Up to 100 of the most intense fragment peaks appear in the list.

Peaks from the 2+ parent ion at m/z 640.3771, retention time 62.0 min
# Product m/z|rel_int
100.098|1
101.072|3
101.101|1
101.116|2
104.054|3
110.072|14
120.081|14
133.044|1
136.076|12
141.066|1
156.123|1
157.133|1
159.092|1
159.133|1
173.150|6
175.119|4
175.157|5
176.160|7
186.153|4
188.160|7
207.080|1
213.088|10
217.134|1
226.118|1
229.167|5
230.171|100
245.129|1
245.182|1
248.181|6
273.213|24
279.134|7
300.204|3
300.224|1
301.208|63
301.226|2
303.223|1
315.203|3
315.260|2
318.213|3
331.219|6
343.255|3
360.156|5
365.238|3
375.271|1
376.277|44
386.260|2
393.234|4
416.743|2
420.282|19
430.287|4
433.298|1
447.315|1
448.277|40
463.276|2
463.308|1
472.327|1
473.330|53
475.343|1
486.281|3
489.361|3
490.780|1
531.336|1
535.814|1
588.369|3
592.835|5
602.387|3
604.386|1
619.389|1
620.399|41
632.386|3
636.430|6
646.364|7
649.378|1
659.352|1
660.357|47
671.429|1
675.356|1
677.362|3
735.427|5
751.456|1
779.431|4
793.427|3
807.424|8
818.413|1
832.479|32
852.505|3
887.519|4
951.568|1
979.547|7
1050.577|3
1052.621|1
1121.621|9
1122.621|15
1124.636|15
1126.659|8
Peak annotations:
376.277: y1
473.330: y2
620.399: y3
735.427: y4
832.479: y5
416.743: y5²⁺
979.547: y6
301.208: b1
448.277: b2
660.357: b4
807.424: b5
602.387: y3-H2O
273.213: a1
420.282: a2
779.431: a5
213.088: int PD
217.134: int FP-CO
245.129: int FP
360.156: int FPD
120.081: imm F
230.171: tag ion
Rank 1: [TMT6plex]-AFPDFPK[TMT6plex] [confident]
Calculated monoisotopic mass: 1278.7378 Da
Backbone bonds with an ion: 6 of 6
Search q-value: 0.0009
Protein: Adenine phosphoribosyltransferase (APRT, A0A669C271)
Position in protein: 18-24
Species: Oreochromis niloticus
Order not shown by the fragments: none

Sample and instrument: The sample originates from Oreochromis niloticus niloticus. Sample details: fraction: 5. Peptides were generated by digestion with trypsin. The measurements used Q Exactive as the mass spectrometer and HCD for fragmentation.